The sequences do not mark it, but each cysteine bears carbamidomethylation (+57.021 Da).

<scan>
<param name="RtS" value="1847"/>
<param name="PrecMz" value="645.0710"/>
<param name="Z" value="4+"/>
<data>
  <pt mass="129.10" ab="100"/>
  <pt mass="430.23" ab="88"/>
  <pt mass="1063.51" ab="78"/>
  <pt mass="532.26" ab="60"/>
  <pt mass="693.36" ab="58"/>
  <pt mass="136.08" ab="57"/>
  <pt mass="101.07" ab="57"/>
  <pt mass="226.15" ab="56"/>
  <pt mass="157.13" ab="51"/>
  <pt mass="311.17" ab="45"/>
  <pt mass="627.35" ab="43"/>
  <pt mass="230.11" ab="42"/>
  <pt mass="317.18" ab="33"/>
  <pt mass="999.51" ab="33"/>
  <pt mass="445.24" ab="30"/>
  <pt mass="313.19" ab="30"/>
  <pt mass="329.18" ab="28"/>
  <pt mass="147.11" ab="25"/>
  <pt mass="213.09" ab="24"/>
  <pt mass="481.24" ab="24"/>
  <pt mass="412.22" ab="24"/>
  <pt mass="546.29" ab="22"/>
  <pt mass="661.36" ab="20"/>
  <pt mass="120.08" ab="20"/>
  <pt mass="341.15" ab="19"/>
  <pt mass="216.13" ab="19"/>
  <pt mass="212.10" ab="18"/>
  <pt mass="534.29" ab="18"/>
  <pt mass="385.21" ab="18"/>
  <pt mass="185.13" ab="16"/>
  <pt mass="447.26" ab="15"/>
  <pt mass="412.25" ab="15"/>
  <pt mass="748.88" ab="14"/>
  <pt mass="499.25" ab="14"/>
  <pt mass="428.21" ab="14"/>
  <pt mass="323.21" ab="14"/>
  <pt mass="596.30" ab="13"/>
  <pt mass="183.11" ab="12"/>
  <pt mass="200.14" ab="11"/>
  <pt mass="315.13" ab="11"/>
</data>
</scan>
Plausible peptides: {"AIQVYYNPDQPPKPGM(ox)IDSATQK": 0.90}
Mods: oxidation on M16
Chemical formula: C114H177N29O37S
Precursor error: -1.2 ppm
Share of listed intensity explained: 65%
Bonds covered: 9 of 22
From protein: Fibrinogen gamma chain (Fgg, Q8VCM7)
Species: Mus musculus
Residues the ladder does not order: A1-I2, Y5-Q10, P14-D18, A20-Q22
Fragment matches:
101.07	imm. Q
129.10	y1-18
136.08	imm. Y
147.11	y1
157.13	a2
185.13	b2
212.10	internal-NP
213.09	internal-PD
226.15	internal-PK
230.11	internal-TQ
313.19	b3
323.21	internal-PPK
341.15	internal-PDQ
412.25	b4
447.26	y4
532.26	y10(2+)
534.29	y5
596.30	y11(2+)
661.36	y13-64(2+)
693.36	y13(2+)
748.88	b13-18(2+)
999.51	y10-64
1063.51	y10

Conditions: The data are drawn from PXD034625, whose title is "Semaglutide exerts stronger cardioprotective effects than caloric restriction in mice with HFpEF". The sample was obtained from Mus musculus. The sample: material: blood plasma. The sample was digested using trypsin. The experiment used HCD for fragmentation.